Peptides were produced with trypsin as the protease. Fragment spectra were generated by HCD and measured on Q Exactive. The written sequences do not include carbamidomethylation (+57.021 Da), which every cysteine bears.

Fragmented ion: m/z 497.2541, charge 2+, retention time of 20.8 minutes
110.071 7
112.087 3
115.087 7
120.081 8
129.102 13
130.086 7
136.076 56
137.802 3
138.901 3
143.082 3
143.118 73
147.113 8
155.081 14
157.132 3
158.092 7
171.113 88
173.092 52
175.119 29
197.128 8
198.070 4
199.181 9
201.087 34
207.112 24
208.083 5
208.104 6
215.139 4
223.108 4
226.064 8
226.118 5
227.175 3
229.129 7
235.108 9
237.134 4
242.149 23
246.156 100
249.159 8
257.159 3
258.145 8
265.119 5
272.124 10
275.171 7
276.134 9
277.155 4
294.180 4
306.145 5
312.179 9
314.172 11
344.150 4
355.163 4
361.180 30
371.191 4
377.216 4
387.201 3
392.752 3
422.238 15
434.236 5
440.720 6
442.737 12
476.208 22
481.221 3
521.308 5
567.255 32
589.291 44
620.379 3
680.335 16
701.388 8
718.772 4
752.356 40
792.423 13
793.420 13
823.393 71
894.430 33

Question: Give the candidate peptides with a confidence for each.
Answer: VAAYLDDAR
Certainty: 99%
Other contenders: n/a

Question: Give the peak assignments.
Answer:
y2 246.156
b2 171.113
a2 143.118
y7 823.393
imm Y 136.076
y5 589.291
y6 752.356
y8 894.430
y3 361.180
y1 175.119
internal AY-28 207.112
b3 242.149
y4 476.208
internal AY 235.108
internal YL-28 249.159
y1-17 158.092
internal AA-28 115.087
y2-17 229.129
internal AAY 306.145
internal YL 277.155
internal AA 143.082
imm R-17 112.087
b4-18 387.201

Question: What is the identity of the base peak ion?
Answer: What appears at m/z 246.156 is y2, namely the last 2 residues (AR), charge 1+.

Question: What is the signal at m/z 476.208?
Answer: m/z 476.208 represents y4, namely the last 4 residues (DDAR), charge 1+.

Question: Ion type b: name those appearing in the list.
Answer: b2 and b3.